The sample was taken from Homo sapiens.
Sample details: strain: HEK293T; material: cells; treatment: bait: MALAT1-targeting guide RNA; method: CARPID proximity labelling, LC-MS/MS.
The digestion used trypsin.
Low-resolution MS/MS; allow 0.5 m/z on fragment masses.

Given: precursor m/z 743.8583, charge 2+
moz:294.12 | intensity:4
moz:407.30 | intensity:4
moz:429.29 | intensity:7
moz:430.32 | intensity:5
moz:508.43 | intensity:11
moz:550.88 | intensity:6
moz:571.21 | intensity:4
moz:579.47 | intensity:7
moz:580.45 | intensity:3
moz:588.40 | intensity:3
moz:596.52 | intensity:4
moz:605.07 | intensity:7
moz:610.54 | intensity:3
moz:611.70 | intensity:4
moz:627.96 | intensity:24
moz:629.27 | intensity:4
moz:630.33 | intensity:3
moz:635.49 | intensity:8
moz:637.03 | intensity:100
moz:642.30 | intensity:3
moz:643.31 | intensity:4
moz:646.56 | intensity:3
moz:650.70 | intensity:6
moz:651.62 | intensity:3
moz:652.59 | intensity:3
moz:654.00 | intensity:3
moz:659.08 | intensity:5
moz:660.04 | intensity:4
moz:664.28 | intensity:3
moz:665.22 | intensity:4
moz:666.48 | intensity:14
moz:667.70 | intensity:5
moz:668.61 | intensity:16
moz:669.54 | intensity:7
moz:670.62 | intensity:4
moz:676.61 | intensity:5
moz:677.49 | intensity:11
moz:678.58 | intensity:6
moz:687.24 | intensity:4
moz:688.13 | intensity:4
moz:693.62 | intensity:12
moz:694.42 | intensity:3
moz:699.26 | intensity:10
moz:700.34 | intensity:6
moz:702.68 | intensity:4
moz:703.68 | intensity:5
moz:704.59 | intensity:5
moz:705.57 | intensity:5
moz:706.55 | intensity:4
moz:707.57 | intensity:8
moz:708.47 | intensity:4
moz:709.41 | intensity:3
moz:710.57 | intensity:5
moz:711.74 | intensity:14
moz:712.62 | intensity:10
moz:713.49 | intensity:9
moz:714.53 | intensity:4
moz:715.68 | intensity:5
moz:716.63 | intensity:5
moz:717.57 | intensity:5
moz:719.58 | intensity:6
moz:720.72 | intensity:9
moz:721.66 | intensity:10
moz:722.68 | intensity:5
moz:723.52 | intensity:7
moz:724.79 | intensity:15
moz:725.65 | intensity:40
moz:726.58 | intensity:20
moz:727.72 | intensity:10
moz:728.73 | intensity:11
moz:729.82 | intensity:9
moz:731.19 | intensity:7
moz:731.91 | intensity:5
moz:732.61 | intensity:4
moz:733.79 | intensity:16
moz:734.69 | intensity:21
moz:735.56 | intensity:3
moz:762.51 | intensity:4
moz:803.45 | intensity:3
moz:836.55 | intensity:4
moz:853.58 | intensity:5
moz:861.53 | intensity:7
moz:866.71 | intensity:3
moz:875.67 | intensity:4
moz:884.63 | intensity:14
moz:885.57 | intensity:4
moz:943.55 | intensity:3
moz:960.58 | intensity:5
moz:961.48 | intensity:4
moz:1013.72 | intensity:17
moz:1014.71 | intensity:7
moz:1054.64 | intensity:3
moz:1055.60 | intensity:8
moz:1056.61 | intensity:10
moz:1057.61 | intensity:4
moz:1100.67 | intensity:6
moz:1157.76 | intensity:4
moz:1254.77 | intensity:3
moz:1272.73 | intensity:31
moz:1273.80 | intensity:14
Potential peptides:
#1 TLN(+0.98)GSEM(+15.99)ASATLFK [confident, 99%]
Molecular formula: C63H103N15O24S
Matched intensity: 35%
Bond coverage: 10 of 13
Organism: Homo sapiens
Assigned peaks: 407.30 (y3); 508.43 (y4); 579.47 (y5); 666.48 (y6); 884.63 (y8); 1013.72 (y9); 1100.67 (y10); 1157.76 (y11); 1272.73 (y12); 637.03 (y12^2); 693.62 (y13^2); 719.58 (y7-H2O); 1254.77 (y12-H2O); 627.96 (y12-H2O^2); 803.45 (b8-H2O); 580.45 (y5 isotope); 885.57 (y8 isotope); 1014.71 (y9 isotope); 1273.80 (y12 isotope)